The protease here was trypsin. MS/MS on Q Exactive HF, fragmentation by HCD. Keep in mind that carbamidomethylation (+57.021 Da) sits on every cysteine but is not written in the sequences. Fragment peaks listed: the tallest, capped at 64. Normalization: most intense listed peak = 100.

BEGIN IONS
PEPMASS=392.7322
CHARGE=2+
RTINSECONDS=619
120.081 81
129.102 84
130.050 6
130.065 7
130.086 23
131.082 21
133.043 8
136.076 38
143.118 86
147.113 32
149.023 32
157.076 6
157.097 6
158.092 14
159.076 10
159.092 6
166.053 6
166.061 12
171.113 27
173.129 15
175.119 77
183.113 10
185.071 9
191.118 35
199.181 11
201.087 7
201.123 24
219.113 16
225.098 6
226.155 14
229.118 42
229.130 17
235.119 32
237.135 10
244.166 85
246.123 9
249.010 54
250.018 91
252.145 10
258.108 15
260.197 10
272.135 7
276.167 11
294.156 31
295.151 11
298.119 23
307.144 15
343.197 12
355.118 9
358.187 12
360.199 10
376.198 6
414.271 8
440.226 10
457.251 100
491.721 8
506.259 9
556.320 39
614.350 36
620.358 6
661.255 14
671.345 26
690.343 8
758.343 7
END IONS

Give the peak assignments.
  129.102 y1-H2O
  130.086 y1-NH3
  143.118 a2
  147.113 y1
  171.113 b2
  226.155 y2-H2O
  244.166 y2
  414.271 y4
  614.350 y6

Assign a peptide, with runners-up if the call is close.
AVAEGIPK (prob. 0.95)

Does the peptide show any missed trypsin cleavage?
No missed cleavages.